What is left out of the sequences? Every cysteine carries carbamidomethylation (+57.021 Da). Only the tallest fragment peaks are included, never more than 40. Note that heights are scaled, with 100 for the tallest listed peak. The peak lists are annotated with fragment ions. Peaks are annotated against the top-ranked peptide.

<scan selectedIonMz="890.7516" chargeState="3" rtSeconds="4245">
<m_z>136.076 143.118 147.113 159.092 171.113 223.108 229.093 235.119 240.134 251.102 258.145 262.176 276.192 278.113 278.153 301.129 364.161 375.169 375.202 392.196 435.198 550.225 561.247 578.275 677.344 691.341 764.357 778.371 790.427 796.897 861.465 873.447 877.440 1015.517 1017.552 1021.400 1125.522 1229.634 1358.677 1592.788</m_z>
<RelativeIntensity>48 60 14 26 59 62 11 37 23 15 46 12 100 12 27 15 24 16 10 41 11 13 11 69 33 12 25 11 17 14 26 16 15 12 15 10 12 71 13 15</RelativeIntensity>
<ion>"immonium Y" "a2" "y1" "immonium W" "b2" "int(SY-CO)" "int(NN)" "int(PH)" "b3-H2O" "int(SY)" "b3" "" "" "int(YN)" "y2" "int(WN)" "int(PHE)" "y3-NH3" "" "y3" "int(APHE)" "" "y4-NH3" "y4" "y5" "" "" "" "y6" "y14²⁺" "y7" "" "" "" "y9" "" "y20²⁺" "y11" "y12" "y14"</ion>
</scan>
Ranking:
1) VASYNNNEDAPHEPDGVALVWNMK | 99%
Mods: none
Molecular formula: C116H172N32O39S
Calculated mass: 2669.2180 Da
Mass error: +5.6 ppm
Cleavages seen: 14 of 23
Neutral mass: 2669.233 Da
Order not shown by the fragments: V1-A2, N5-A10, P11-H12, P14-D15, G16-V17

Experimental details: Species sampled: Homo sapiens. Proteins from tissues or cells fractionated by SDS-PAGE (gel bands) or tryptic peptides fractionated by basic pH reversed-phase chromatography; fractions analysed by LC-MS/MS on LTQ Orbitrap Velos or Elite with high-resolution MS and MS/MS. Recorded for this sample: clinical group: histologically normal; time: adult; material: gallbladder; extract: basic reversed-phase peptide fractionation; method: basic reversed-phase fractionation, LTQ Orbitrap Elite; fraction: 13. Fragmentation: HCD.